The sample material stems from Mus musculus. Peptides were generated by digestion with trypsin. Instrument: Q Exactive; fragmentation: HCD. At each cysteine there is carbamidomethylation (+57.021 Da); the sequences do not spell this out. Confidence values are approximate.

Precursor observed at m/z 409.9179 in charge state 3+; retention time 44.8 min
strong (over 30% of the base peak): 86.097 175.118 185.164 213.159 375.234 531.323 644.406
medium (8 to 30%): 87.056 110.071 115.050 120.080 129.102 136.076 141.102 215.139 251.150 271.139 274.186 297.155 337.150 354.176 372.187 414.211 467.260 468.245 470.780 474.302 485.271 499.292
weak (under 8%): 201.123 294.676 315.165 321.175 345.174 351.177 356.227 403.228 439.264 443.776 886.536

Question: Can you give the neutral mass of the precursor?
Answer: 1226.732 Da, from (m/z − 1.00728) × 3.

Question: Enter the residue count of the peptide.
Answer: 10 residues.

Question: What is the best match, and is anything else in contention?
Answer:
* VLEK(gg)LGVTVR 99%

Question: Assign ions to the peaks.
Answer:
86.097  immonium L/I
175.118  y1
185.164  a2
201.123  internal VT
213.159  b2
274.186  y2
354.176  internal EK(gg)-H2O
356.227  internal K(gg)L
372.187  internal EK(gg)
375.234  y3
443.776  y7(2+)
467.260  internal LEK(gg)-H2O
474.302  y4
485.271  internal LEK(gg)
499.292  y8-H2O(2+)
531.323  y5
644.406  y6
886.536  y7